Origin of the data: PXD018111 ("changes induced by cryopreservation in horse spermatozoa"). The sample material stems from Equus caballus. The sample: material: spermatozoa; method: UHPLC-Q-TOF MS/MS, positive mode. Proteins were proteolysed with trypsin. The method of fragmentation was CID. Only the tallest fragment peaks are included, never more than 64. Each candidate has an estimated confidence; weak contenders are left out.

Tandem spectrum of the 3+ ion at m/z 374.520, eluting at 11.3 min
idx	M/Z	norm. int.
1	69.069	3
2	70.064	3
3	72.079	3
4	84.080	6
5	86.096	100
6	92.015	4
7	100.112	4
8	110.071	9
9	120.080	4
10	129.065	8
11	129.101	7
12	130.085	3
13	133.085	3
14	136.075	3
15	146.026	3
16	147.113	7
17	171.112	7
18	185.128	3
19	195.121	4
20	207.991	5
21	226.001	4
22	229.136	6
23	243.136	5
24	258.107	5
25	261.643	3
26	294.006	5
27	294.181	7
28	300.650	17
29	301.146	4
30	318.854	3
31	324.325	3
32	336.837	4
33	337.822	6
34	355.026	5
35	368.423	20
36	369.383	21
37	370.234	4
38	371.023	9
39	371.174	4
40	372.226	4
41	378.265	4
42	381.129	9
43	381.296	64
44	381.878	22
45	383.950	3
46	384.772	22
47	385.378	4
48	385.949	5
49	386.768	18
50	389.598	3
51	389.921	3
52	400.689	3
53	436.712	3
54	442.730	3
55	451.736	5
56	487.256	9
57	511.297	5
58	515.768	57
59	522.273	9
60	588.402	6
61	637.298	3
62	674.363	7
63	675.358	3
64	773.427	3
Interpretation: HLPHDPMFK
Reliability: 75%
Observed mass: 1120.538 Da
Peak labels:
imm. P 70.064
imm. K-17 84.080
imm. L/I 86.096
imm. H 110.071
imm. F 120.080
y1-18 129.101
y1-17 130.085
y1 147.113
b4^2 243.136
y4^2 261.643
y2 294.181
b5^2 300.650
y4 522.273
y5 637.298